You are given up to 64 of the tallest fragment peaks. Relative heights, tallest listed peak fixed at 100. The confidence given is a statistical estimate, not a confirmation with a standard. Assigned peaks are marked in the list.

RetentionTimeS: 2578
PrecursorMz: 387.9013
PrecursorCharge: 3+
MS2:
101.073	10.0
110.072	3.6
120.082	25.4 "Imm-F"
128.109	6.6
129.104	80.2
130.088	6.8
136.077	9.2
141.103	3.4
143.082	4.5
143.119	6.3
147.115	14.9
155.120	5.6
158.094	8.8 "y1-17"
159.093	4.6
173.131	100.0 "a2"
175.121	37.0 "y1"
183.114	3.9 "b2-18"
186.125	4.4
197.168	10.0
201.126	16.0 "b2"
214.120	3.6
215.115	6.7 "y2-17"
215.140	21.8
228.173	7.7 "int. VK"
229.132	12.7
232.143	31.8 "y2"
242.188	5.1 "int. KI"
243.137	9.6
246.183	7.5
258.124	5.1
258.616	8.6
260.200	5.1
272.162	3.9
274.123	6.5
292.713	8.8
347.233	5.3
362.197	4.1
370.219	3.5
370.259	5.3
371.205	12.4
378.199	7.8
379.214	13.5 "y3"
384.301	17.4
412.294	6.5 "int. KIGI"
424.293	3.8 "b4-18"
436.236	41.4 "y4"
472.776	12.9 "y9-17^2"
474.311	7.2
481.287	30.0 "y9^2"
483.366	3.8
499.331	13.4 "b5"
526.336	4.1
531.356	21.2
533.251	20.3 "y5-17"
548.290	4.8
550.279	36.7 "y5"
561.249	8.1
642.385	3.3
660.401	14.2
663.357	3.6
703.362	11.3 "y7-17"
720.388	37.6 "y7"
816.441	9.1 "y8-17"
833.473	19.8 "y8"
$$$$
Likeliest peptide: TVKIGINGFGR (99%)
Modified residues: none
Explained intensity: 56%
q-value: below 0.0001

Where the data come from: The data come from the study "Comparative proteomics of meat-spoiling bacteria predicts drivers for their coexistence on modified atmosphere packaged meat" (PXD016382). Sample details: material: bacterial cells; medium: meat simulation medium; time: exponential growth phase. Cleaved with trypsin. Instrument used: Q Exactive HF-X. Fragmentation used: HCD.